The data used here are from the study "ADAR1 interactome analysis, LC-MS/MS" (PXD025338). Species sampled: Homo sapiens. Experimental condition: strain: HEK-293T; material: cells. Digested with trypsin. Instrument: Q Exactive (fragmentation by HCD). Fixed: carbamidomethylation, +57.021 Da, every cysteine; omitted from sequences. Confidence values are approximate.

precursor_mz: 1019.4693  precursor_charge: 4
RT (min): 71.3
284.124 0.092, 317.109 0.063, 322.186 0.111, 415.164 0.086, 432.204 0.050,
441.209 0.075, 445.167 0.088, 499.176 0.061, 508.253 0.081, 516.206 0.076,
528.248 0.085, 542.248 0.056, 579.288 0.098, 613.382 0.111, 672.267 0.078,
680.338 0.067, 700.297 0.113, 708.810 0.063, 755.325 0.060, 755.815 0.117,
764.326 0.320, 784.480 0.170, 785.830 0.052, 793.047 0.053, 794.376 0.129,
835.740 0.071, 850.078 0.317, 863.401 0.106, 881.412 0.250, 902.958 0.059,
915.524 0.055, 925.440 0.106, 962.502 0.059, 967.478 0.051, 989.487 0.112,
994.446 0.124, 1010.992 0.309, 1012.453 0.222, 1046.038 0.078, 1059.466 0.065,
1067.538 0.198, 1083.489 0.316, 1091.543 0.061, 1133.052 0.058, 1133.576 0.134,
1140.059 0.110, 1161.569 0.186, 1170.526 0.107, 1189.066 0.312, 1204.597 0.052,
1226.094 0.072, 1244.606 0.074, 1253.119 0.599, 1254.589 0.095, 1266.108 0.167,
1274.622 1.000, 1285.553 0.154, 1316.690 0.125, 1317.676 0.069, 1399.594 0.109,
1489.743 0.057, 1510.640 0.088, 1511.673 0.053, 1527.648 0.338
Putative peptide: ALHGEATNSMASDNQPEGMISESLDNLESMMPNK(+43.01)VRK
Confidence in the match: 0.90
Modifications: carbamylation on K34
Elemental formula: C165H272N50O62S4
Mass error: -1.7 ppm
Protein: Double-stranded RNA-specific adenosine deaminase (ADAR, P55265)
Position in protein: 679-715
Taxon: Homo sapiens
Fragment matches: y22^2 at 1274.622; b15 at 1527.648; b15^2 at 764.326; y22^3 at 850.078; b11 at 1083.489; y17^2 at 1010.992; b9 at 881.412; b10 at 1012.453; y18^2 at 1067.538; y20^2 at 1161.569; y6 at 784.480; y22-17^2 at 1266.108; b13 at 1285.553; b8 at 794.376; b10-18 at 994.446; b15-17^2 at 755.815; b14^2 at 700.297; b3 at 322.186; b14 at 1399.594; b12 at 1170.526; b9-18 at 863.401; b6 at 579.288; int. PEG at 284.124; int. SDNQ at 445.167; b15-17 at 1510.640; int. PEGM at 415.164; int. PEGMI at 528.248; b5 at 508.253; b9^2 at 441.209; y21^2 at 1226.094; b7 at 680.338; int. SDN at 317.109; b15-18^2 at 755.325; y15^2 at 902.958; y19^2 at 1133.052; b11^2 at 542.248; y7 at 915.524; y16^2 at 967.478; b9-18^2 at 432.204